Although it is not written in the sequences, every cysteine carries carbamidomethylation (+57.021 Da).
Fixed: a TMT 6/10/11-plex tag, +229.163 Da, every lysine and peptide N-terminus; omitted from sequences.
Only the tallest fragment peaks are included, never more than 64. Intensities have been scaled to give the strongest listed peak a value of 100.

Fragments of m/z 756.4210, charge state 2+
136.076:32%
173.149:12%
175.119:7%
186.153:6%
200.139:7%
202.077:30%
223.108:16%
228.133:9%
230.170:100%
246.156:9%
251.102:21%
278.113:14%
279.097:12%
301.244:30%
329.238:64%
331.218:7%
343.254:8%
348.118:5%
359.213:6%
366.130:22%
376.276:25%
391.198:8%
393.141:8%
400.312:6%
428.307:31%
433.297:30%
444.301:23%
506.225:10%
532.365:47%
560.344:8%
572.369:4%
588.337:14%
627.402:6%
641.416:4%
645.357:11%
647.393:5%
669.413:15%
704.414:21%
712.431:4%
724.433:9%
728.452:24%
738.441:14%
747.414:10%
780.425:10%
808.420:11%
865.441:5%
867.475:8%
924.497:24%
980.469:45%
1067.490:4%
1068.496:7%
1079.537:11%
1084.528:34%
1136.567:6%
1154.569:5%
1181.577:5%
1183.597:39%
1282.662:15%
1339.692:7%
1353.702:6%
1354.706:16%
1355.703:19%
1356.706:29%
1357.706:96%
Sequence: VVCGYGDVGK, 99%
Modified residues: only the fixed ones | Calculated mass: 1510.8219 Da | Explained intensity: 56% | Neutral mass: 1510.827 Da | Specificity: one end was not made by the enzyme
Peaks accounted for: imm Y 136.076 | tag ion 230.170 | internal GYG 278.113 | a1 301.244 | b1 329.238 | y1 376.276 | internal GYGD 393.141 | a2 400.312 | b2 428.307 | y2 433.297 | y3 532.365 | a3 560.344 | b3 588.337 | b4 645.357 | y4 647.393 | y5 704.414 | precursor-H2O^2+ 747.414 | a5 780.425 | b5 808.420 | b6 865.441 | y6 867.475 | y7 924.497 | b7 980.469 | b8 1079.537 | y8 1084.528 | b9 1136.567 | y9 1183.597

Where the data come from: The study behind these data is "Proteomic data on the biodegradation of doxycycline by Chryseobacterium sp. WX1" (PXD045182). Taxon: Chryseobacterium sp. P567. Recorded for this sample: strain: WX1; material: cells; time: 24 h; medium: doxycycline degradation medium. The protease used was trypsin. Acquisition details: instrument Orbitrap Exploris 480, fragmentation HCD.